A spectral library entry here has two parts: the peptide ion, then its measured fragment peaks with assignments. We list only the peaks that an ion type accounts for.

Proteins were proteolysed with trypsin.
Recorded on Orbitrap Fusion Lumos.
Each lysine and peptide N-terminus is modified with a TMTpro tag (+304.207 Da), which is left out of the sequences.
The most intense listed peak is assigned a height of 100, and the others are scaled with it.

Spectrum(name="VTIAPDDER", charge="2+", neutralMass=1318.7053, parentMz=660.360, peak_list=[(175.119, 18.0, "y1"), (286.152, 1.8, "y2-H2O"), (287.135, 5.0, "y2-NH3"), (304.161, 100.0, "y2"), (305.215, 7.5, "whole tag"), (328.114, 4.8, "PDD internal"), (376.288, 7.9, "a1"), (402.162, 2.3, "y3-NH3"), (404.282, 24.0, "b1"), (419.188, 28.4, "y3"), (457.155, 2.9, "PDDE internal"), (487.321, 2.5, "b2-H2O"), (505.332, 19.4, "b2"), (517.189, 1.9, "y4-NH3"), (590.420, 5.0, "a3"), (600.403, 3.9, "b3-H2O"), (614.240, 8.6, "y5-NH3"), (618.415, 17.5, "b3"), (631.268, 8.8, "y5"), (685.281, 2.9, "y6-NH3"), (689.451, 27.8, "b4"), (702.305, 6.1, "y6"), (815.389, 6.7, "y7"), (901.535, 8.7, "b6"), (916.436, 20.3, "y8"), (1016.561, 13.6, "b7")])
Match confidence: 99%

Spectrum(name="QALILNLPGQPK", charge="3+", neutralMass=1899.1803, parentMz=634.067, peak_list=[(228.134, 7.1, "LN internal"), (274.690, 3.4, "y2^2+"), (283.139, 17.0, "PGQ internal"), (305.213, 6.6, "whole tag"), (341.218, 2.7, "ILN internal"), (415.755, 5.6, "y5^2+"), (433.271, 7.6, "b1"), (451.319, 100.0, "y1"), (504.309, 22.2, "b2"), (548.372, 78.8, "y2"), (617.393, 53.0, "b3"), (659.408, 3.2, "y3-NH3"), (702.481, 3.4, "a4"), (730.477, 47.8, "b4"), (733.449, 6.5, "y4"), (813.483, 2.2, "y5-NH3"), (830.505, 25.6, "y5"), (843.560, 12.9, "b5"), (929.606, 1.9, "a6"), (957.602, 20.5, "b6"), (1070.687, 3.2, "b7")])
Match confidence: 99%

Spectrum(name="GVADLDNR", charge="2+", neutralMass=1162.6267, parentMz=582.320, peak_list=[(175.118, 8.0, "y1"), (272.135, 18.5, "y2-NH3"), (289.161, 100.0, "y2"), (305.215, 4.0, "whole tag"), (362.237, 5.9, "b1"), (433.309, 4.0, "a2"), (461.304, 9.1, "b2"), (517.273, 44.1, "y4"), (532.341, 10.8, "b3"), (647.368, 35.9, "b4"), (760.445, 5.0, "b5"), (875.481, 27.4, "b6")])
Match confidence: 99%

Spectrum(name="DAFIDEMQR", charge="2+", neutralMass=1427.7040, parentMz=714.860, peak_list=[(175.119, 26.4, "y1"), (286.151, 9.3, "y2-NH3"), (303.178, 7.1, "y2"), (305.214, 4.9, "whole tag"), (417.191, 7.2, "y3-NH3"), (420.241, 24.2, "b1"), (434.217, 24.5, "y3"), (491.280, 8.7, "b2"), (545.249, 4.1, "y4-H2O"), (563.260, 100.0, "y4"), (610.350, 6.3, "a3"), (638.348, 28.4, "b3"), (661.261, 3.5, "y5-NH3"), (678.287, 8.2, "y5"), (705.859, 3.6, "p-H2O^2+"), (751.431, 9.7, "b4"), (791.370, 7.0, "y6"), (866.456, 40.5, "b5"), (938.441, 7.4, "y7"), (967.507, 3.6, "a6"), (995.502, 26.0, "b6"), (1009.477, 86.3, "y8"), (1126.538, 6.0, "b7")])
Match confidence: 99%

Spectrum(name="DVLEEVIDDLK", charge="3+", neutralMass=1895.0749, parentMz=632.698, peak_list=[(229.118, 8.6, "EV internal"), (259.092, 11.1, "EE internal"), (305.214, 10.6, "whole tag"), (344.146, 12.1, "IDD internal"), (420.243, 6.9, "b1"), (451.321, 87.0, "y1"), (519.309, 37.2, "b2"), (564.404, 36.6, "y2"), (679.432, 17.6, "y3"), (761.438, 49.7, "b4"), (794.457, 34.7, "y4"), (890.479, 100.0, "b5"), (907.547, 10.1, "y5"), (989.545, 25.1, "b6")])
Match confidence: 99%

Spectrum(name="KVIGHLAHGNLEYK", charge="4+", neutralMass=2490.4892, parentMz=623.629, peak_list=[(110.071, 39.8, "immonium H"), (209.103, 5.2, "AH internal"), (305.214, 10.4, "whole tag"), (309.131, 6.7, "HGN internal"), (369.262, 9.9, "b1^2+"), (380.168, 3.6, "AHGN internal"), (381.921, 21.0, "b5^3+"), (418.797, 11.9, "b2^2+"), (419.617, 8.5, "b6^3+"), (443.296, 9.1, "b7^3+"), (451.320, 50.8, "y1"), (475.338, 14.6, "b3^2+"), (488.981, 12.7, "b8^3+"), (503.849, 35.6, "b4^2+"), (507.989, 19.0, "b9^3+"), (546.003, 56.9, "b10^3+"), (572.378, 100.0, "b5^2+"), (582.820, 23.5, "y7^2+"), (614.383, 66.5, "y2"), (628.920, 54.5, "b6^2+"), (664.439, 68.7, "b7^2+"), (725.416, 10.8, "y3-H2O"), (743.426, 47.1, "y3"), (818.499, 7.4, "b10^2+"), (856.509, 36.2, "y4"), (939.565, 4.1, "b12^2+"), (940.066, 7.0, "b12^2+ 13C"), (949.672, 3.7, "b3"), (970.552, 11.9, "y5"), (1027.574, 31.5, "y6"), (1164.636, 6.5, "y7"), (1235.670, 2.8, "y8")])
Match confidence: 99%